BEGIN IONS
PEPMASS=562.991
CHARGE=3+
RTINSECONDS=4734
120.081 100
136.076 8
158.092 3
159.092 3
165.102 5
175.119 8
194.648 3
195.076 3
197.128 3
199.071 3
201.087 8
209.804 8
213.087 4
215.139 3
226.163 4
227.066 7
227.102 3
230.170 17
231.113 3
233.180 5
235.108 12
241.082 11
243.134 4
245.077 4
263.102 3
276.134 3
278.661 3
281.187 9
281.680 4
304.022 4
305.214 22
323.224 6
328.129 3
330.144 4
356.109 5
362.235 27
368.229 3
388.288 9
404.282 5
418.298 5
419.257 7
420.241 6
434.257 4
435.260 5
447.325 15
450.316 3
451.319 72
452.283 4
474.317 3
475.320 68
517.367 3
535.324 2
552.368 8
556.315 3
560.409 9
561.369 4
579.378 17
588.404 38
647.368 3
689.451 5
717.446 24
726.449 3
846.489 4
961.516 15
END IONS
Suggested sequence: (+304.21)-GLLEEDFQK(+304.21) (99%)
Molecular formula: C64[13C]14H125N13[15N]4O23 | Theoretical neutral mass: 1685.9485 Da | Intensity explained: 69% | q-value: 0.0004
Annotation:
120.081: immonium F
215.139: internal LE-CO
226.163: y1++
227.066: internal ED-H2O
235.108: internal DF-CO
243.134: internal LE
245.077: internal ED
263.102: internal DF
276.134: internal FQ
281.680: y2-NH3++
305.214: tag ion
362.235: b1
447.325: a2
451.319: y1
475.320: b2
560.409: a3
561.369: y2-H2O
579.378: y2
588.404: b3
689.451: a4
717.446: b4
726.449: y3
846.489: b5
961.516: b6

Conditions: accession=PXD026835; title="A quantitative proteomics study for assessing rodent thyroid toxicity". Source organism: Rattus norvegicus. Protease: trypsin. Fragment spectra were generated by HCD and measured on Q Exactive HF.